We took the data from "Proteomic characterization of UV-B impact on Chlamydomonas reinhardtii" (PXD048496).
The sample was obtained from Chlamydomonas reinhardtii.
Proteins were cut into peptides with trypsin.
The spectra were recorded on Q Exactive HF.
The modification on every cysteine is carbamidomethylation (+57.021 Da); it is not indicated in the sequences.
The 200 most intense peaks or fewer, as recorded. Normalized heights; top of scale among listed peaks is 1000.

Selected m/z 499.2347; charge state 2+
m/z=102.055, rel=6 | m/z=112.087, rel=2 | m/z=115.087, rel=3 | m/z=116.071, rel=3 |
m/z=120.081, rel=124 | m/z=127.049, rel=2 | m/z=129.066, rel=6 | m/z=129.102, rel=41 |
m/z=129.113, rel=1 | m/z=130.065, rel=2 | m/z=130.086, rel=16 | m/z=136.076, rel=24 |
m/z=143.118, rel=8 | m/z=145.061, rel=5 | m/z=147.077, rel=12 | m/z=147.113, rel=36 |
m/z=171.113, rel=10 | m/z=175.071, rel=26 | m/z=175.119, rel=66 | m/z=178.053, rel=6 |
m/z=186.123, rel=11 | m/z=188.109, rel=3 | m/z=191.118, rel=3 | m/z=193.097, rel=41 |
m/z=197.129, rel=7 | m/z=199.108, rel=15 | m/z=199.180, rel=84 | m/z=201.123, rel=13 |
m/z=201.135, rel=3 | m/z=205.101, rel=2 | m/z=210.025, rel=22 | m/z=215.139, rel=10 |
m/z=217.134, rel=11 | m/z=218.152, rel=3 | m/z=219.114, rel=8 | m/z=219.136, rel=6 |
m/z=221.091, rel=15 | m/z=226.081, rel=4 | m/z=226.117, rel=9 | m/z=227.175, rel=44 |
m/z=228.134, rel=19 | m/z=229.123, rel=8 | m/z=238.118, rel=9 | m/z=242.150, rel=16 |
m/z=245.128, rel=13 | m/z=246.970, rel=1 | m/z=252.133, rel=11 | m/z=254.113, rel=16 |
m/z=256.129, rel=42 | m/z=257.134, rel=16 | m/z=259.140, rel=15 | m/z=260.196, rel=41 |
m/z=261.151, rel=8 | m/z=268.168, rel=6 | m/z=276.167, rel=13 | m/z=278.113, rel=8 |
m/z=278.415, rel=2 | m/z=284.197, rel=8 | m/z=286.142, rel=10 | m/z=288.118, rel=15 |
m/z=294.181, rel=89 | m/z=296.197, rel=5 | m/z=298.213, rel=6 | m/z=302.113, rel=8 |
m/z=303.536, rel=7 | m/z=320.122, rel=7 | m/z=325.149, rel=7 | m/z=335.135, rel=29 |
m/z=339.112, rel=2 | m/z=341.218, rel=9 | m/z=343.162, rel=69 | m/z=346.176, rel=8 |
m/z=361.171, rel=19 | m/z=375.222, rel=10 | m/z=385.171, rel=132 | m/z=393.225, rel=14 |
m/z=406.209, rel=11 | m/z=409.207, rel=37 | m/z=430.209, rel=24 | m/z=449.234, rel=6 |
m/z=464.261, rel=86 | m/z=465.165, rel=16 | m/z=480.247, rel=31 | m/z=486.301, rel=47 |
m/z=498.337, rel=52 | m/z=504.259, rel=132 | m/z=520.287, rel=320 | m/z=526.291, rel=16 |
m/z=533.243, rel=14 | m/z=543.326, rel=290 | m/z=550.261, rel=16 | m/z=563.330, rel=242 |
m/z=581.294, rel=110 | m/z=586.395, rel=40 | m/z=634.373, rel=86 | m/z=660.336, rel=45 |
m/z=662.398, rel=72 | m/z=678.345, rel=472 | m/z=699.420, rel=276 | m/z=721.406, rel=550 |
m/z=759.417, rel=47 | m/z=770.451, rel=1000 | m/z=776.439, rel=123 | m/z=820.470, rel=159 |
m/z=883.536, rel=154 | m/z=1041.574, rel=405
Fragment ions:
* 120.081 = F immonium
* 129.102 = y1-H2O
* 130.086 = y1-NH3
* 145.061 = a2
* 147.113 = y1
* 294.181 = y2
* 302.113 = b3-H2O
* 320.122 = b3
* 409.207 = y3
* 480.247 = y4
* 581.294 = y5
* 660.336 = y6-H2O
* 678.345 = y6
Call: DGFPTADFK
P(correct): 99%
Next best: none in contention
PTMs: none
Chemical formula: C46H64N10O15
Share of listed intensity explained: 16%
Bond coverage: 6 of 8
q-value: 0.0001
Protein match: Long-chain-fatty-acid--CoA ligase (CHLRE_13g566650v5, A0A2K3CZB0)
Residues: 37-45
Protein's organism: Chlamydomonas reinhardtii
Neutral mass: 996.455 Da
Probably mixed in: GYNVVAFAR [z=2] - y1 175.119, b2 221.091, b3 335.135, y3 393.225, y4 464.261, y5 563.330, y6 662.398, y7 776.439